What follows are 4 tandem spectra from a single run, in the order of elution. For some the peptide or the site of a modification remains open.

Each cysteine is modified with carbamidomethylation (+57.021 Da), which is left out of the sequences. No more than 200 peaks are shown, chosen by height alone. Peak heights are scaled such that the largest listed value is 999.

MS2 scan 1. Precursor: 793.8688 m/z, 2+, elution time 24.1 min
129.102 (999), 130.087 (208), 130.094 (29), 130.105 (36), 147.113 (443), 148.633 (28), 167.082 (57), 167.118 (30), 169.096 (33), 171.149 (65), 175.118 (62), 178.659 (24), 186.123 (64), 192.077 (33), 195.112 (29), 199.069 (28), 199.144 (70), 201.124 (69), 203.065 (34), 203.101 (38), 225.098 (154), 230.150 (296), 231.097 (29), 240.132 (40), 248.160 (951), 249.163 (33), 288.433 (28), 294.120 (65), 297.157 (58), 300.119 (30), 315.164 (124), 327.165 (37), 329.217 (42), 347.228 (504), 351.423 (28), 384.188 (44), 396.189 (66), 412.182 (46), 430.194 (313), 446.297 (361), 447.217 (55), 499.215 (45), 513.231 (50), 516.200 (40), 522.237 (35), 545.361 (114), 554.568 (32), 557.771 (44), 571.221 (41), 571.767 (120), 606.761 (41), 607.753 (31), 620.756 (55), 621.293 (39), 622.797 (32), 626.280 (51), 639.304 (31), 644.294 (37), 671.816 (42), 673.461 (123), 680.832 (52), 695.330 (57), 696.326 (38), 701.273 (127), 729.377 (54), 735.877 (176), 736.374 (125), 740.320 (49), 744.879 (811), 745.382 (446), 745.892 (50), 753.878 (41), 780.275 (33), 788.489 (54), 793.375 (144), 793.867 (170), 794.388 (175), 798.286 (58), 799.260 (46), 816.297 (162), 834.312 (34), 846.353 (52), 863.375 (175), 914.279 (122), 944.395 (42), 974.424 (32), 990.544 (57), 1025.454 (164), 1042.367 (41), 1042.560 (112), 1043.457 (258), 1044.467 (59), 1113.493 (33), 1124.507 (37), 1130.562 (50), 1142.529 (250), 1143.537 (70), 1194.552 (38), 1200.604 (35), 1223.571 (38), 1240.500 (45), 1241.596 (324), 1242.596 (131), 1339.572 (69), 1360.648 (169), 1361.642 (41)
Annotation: 129.102 y1-H2O, 130.087 y1-NH3, 130.105 y1-H2O isotope, 147.113 y1, 169.096 b2-NH3, 171.149 VV-CO internal, 186.123 b2, 199.144 VV internal, 201.124 VT internal, 203.065 SD internal, 230.150 y2-H2O, 248.160 y2, 249.163 y2 isotope, 297.157 b3-H2O, 315.164 b3, 329.217 y3-H2O, 347.228 y3, 412.182 b4-H2O, 430.194 b4, 446.297 y4, 499.215 b5-H3PO4, 522.237 b10-H3PO4++, 545.361 y5, 571.221 b10++, 571.767 b11-H3PO4++, 620.756 b11++, 621.293 b12-H3PO4++, 671.816 b13-H3PO4++, 673.461 y6, 680.832 y13-H3PO4++, 701.273 b7-H3PO4, 744.879 p-H3PO4++, 745.382 p-H3PO4++ isotope, 788.489 y7, 793.867 p++, 799.260 b7, 816.297 b8-H3PO4, 914.279 b8, 944.395 b9-H3PO4, 990.544 y9, 1042.367 b9, 1043.457 b10-H3PO4, 1044.467 b10-H3PO4 isotope, 1142.529 b11-H3PO4, 1143.537 b11-H3PO4 isotope, 1240.500 b11, 1241.596 b12-H3PO4, 1242.596 b12-H3PO4 isotope, 1339.572 b12, 1360.648 y13-H3PO4, 1361.642 y13-H3PO4 isotope
First choice: KGEDS[+79.9663]SDDKVVVTK [0.98]
Chemical formula: C62H108N17O29P
Backbone bonds with an ion: 11 of 13
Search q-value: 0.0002
Neutral mass: 1585.723 Da

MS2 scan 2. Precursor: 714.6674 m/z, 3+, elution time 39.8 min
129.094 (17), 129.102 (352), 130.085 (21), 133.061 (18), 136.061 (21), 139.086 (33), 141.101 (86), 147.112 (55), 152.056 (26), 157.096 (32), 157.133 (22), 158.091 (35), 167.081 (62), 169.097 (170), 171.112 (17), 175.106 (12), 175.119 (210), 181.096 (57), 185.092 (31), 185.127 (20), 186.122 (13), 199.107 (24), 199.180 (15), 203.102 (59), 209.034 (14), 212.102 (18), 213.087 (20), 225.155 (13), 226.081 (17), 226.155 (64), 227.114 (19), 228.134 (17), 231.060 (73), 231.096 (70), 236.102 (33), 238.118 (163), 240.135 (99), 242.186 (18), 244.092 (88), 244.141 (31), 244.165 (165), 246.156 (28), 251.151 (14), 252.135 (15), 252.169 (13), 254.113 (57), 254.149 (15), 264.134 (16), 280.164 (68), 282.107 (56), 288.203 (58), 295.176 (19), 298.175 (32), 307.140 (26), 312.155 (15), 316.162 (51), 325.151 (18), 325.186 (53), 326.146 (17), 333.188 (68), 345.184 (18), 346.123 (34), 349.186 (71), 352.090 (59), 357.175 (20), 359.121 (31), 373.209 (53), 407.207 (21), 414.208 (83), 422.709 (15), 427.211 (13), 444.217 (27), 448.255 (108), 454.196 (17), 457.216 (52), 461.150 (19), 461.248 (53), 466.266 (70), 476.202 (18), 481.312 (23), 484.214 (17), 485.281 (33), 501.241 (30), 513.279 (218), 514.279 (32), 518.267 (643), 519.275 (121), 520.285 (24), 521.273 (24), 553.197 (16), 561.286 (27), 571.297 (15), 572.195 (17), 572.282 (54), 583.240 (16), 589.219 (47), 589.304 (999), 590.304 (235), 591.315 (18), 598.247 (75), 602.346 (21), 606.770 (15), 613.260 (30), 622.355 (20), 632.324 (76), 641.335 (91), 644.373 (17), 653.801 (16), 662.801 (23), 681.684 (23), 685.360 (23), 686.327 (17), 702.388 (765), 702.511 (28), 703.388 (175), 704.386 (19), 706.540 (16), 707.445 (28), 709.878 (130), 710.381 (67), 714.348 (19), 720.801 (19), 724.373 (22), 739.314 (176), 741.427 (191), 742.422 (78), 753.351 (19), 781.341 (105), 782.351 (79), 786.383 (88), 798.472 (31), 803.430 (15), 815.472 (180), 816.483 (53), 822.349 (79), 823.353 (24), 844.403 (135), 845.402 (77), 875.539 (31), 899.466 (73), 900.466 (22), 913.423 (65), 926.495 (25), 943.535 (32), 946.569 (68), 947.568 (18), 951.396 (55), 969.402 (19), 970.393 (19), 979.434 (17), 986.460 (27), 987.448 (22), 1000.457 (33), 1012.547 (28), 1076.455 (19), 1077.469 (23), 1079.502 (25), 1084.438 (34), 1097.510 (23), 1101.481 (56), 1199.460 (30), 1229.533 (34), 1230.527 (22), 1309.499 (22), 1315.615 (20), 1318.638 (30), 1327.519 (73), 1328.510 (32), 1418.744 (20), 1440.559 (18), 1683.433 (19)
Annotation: 157.133 IA-CO internal, 158.091 y1-NH3, 175.119 y1, 185.127 IA internal, 203.102 TE-CO internal, 213.087 TE-H2O internal, 227.114 b2-NH3, 228.134 VQ internal, 231.060 DD internal, 231.096 TE internal, 244.092 DQ internal, 244.141 b2, 246.156 y2, 316.162 y3-NH3, 333.188 y3, 345.184 b3, 346.123 TED internal, 357.175 DQL internal, 359.121 DDQ internal, 414.208 b4-H3PO4, 444.217 y4-NH3, 461.150 TEDD internal, 461.248 y4, 476.202 b8-H2O++, 501.241 y5-NH3, 513.279 b5-H3PO4, 514.279 b5-H3PO4 isotope, 518.267 y5, 519.275 y5 isotope, 521.273 y10-NH3++, 571.297 y6-H2O, 572.282 y6-NH3, 589.304 y6, 590.304 y6 isotope, 641.335 b6-H3PO4, 685.360 y7-NH3, 702.388 y7, 703.388 y7 isotope, 704.386 y7 2nd isotope, 720.801 b12++, 739.314 b6, 815.472 y8, 822.349 b7-H2O, 823.353 b7-H2O isotope, 926.495 y9-NH3, 943.535 y9, 951.396 b8-H2O, 969.402 b8, 986.460 b9-H3PO4, 1084.438 b9, 1101.481 b10-H3PO4, 1199.460 b10, 1229.533 b11-H3PO4, 1230.527 b11-H3PO4 isotope, 1309.499 b11-H2O, 1327.519 b11
First choice: SRTS[+79.9663]VQTEDDQLIAGQSAR [0.70]; SRT[+79.9663]SVQTEDDQLIAGQSAR [0.25]
Neutral mass: 2140.980 Da

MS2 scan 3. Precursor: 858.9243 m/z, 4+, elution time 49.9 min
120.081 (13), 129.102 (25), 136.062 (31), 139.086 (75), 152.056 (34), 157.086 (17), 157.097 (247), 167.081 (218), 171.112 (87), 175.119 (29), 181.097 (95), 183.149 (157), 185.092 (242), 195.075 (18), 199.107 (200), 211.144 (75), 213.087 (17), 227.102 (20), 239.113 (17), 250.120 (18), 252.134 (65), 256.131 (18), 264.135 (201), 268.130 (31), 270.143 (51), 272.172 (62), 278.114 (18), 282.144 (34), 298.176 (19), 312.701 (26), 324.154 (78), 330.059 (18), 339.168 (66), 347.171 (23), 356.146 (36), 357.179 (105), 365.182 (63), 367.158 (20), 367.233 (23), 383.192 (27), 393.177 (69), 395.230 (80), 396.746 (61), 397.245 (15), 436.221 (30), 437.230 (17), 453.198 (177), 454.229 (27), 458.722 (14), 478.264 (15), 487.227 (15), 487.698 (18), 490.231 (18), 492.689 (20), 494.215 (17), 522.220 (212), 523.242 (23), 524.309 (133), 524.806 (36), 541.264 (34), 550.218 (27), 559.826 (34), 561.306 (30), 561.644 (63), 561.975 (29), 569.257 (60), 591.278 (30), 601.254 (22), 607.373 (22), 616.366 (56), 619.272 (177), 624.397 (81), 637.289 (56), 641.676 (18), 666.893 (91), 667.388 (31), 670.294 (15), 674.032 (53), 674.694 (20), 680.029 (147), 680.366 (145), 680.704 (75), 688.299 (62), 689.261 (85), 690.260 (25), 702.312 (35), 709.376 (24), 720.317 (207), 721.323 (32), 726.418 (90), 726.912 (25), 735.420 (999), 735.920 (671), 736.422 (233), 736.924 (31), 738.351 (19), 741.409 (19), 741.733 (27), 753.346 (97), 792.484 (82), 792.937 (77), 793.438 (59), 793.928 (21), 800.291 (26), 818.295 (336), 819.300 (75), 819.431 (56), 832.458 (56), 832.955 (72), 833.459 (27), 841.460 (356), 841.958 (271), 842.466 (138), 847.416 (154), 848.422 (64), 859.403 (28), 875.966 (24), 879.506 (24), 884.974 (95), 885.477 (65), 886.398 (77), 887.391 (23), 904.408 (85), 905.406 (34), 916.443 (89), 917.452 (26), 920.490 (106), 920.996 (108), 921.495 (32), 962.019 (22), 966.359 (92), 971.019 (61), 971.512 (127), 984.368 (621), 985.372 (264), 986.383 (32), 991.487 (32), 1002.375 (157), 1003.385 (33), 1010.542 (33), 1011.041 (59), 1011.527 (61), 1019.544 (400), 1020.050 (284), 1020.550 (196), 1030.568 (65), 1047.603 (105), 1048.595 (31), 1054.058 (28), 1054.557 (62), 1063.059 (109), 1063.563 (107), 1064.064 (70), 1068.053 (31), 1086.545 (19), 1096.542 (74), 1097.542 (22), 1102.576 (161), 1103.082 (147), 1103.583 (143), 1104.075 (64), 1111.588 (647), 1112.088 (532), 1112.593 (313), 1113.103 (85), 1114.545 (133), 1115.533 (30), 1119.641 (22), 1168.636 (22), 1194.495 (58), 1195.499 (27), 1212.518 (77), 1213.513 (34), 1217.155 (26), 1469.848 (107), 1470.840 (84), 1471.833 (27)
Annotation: 157.097 PS-CO internal, 167.081 PS-H2O internal, 171.112 a2, 175.119 y1, 181.097 b2-H2O, 183.149 PL-CO internal, 185.092 PS internal, 199.107 b2, 211.144 PL internal, 227.102 PE internal, 239.113 HT internal, 252.134 PTA-H2O internal, 256.131 ASP internal, 264.135 PSP-H2O internal, 268.130 b3-H3PO4, 270.143 PTA internal, 272.172 y2, 282.144 PSP internal, 298.176 SPL internal, 312.701 y5++, 324.154 PPE internal, 356.146 PEE internal, 357.179 SPTA internal, 365.182 b4-H3PO4, 383.192 PSPT internal, 395.230 PSPL internal, 396.746 y7++, 397.245 y7++ isotope, 453.198 PPEE internal, 454.229 PSPTA internal, 524.309 y10++, 524.806 y10++ isotope, 541.264 PSPTAS internal, 559.826 y11++, 591.278 b6-H3PO4, 607.373 y5-NH3, 616.366 y12++, 624.397 y5, 666.893 y13++, 689.261 b6, 690.260 b6 isotope, 720.317 b7-H3PO4, 721.323 b7-H3PO4 isotope, 726.418 y14-H2O++, 735.420 y14++, 735.920 y14++ isotope, 736.422 y14++ 2nd isotope, 736.924 y14++ 3rd isotope, 792.484 y7, 800.291 b7-H2O, 818.295 b7, 819.300 b7 isotope, 832.458 y16-NH3++, 832.955 y16-NH3++ isotope, 833.459 y16-NH3++ 2nd isotope, 875.966 y17-NH3++, 879.506 y8, 904.408 b9-H3PO4, 905.406 b9-H3PO4 isotope, 962.019 y19-NH3++, 984.368 b9-H2O, 985.372 b9-H2O isotope, 986.383 b9-H2O 2nd isotope, 1002.375 b9, 1003.385 b9 isotope, 1010.542 y20-NH3++, 1011.041 y20-NH3++ isotope, 1030.568 y10-NH3, 1047.603 y10, 1054.058 y21-NH3++, 1054.557 y21-NH3++ isotope, 1102.576 y22-NH3++, 1103.082 y22-NH3++ isotope, 1103.583 y22-NH3++ 2nd isotope, 1114.545 b11-H3PO4, 1194.495 b11-H2O, 1195.499 b11-H2O isotope, 1212.518 b11, 1213.513 b11 isotope, 1469.848 y14, 1470.840 y14 isotope, 1471.833 y14 2nd isotope
First choice: TPS[+79.9663]PPEEPSPLPSPTASPNHTLAPASPAPVRPR [0.80]; T[+79.9663]PSPPEEPSPLPSPTASPNHTLAPASPAPVRPR [0.10]; anything else [0.10]
Neutral mass: 3431.668 Da

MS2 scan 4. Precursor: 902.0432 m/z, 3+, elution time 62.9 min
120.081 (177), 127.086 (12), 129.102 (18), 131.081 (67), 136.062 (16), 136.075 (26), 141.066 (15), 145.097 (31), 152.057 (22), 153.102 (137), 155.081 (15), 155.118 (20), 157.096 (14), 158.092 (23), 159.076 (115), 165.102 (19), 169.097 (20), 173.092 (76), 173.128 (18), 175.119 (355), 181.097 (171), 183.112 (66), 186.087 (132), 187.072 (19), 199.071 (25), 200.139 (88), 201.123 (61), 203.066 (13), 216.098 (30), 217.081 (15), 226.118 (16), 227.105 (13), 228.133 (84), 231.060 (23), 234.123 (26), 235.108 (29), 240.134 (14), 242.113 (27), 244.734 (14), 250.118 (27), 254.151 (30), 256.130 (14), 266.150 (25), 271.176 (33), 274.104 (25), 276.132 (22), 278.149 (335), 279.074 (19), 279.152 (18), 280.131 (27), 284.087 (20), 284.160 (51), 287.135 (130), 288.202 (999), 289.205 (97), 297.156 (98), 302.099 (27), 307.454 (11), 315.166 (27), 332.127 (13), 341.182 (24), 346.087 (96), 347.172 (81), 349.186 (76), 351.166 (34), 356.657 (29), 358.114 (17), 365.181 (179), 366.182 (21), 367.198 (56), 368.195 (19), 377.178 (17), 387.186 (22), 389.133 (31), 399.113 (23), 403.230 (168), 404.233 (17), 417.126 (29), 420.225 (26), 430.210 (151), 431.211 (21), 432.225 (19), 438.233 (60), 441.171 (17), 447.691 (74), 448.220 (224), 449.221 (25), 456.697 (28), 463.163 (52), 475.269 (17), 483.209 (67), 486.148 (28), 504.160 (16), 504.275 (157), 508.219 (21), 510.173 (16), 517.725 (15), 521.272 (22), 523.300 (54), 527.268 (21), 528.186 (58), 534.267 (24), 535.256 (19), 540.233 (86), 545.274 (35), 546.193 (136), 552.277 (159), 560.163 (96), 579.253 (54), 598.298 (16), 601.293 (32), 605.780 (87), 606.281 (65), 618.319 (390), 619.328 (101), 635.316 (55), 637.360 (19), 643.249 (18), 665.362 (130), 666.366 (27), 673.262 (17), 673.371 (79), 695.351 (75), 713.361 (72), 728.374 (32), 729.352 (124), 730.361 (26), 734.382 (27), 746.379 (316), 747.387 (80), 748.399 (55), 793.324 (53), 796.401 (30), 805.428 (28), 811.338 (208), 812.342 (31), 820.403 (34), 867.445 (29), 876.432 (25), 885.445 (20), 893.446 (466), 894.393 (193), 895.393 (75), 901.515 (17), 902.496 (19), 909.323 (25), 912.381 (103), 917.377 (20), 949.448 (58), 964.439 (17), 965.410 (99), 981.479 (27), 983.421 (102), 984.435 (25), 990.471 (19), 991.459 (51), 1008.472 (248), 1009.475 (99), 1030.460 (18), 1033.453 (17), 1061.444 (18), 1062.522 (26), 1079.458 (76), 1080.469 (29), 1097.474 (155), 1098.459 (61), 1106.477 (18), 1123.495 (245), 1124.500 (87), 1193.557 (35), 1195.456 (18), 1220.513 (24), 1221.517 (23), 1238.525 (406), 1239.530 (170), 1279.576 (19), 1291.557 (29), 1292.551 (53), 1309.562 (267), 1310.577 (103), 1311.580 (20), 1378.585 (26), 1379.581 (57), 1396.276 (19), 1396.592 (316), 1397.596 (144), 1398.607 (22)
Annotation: 120.081 immonium F, 131.081 SA-CO internal, 141.066 SA-H2O internal, 145.097 AT-CO internal, 155.081 AT-H2O internal, 158.092 y1-NH3, 159.076 SA internal, 169.097 PA internal, 173.092 AT internal, 173.128 LS-CO internal, 175.119 y1, 181.097 b2-H3PO4, 183.112 LS-H2O internal, 186.087 AN internal, 187.072 AD internal, 199.071 TD-H2O internal, 200.139 NL-CO internal, 201.123 LS internal, 203.066 DD-CO internal, 216.098 NT internal, 217.081 TD internal, 228.133 NL internal, 231.060 DD internal, 266.150 PPA internal, 271.176 y2-NH3, 274.104 SAD internal, 276.132 FQ internal, 278.149 b3-H3PO4, 279.074 b2, 279.152 b3-H3PO4 isotope, 287.135 TAN internal, 288.202 y2, 289.205 y2 isotope, 297.156 NLS-H2O internal, 302.099 ADD internal, 315.166 NLS internal, 341.182 PATA internal, 346.087 DDD internal, 358.114 b3-H2O, 365.181 b4-H3PO4, 366.182 b4-H3PO4 isotope, 367.198 PPAT internal, 387.186 LSAD internal, 403.230 y3, 404.233 y3 isotope, 417.126 ADDD internal, 438.233 PPATA internal, 463.163 b4, 504.275 y4, 546.193 b5-H3PO4, 552.277 PPATAN internal, 601.293 y5-NH3, 618.319 y5, 619.328 y5 isotope, 643.249 b6-H3PO4, 728.374 y6-H2O, 729.352 y6-NH3, 730.361 y6-NH3 isotope, 746.379 y6, 747.387 y6 isotope, 811.338 b8-H3PO4, 812.342 b8-H3PO4 isotope, 893.446 y7, 912.381 b9-H3PO4, 983.421 b10-H3PO4, 990.471 y8-H2O, 1008.472 y8, 1009.475 y8 isotope, 1106.477 y9-NH3, 1123.495 y9, 1124.500 y9 isotope, 1220.513 y10-H2O, 1221.517 y10-H2O isotope, 1238.525 y10, 1239.530 y10 isotope, 1291.557 y11-H2O, 1309.562 y11, 1310.577 y11 isotope, 1311.580 y11 2nd isotope, 1378.585 y12-H2O, 1396.592 y12, 1397.596 y12 isotope, 1398.607 y12 2nd isotope
First choice: T[+79.9663]PPST[+79.9663]PPATANLSADDDFQNTDLR [0.85]; T[+79.9663]PPS[+79.9663]TPPATANLSADDDFQNTDLR [0.05]
Chemical formula: C107H168N30O48P2
Backbone bonds with an ion: 14 of 23
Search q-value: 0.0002
Neutral mass: 2703.108 Da

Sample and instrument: organism=Mus musculus. Experimental condition: extract: phosphopeptides (titanium dioxide enrichment). Proteins were digested with trypsin. Analysis was carried out on Q Exactive.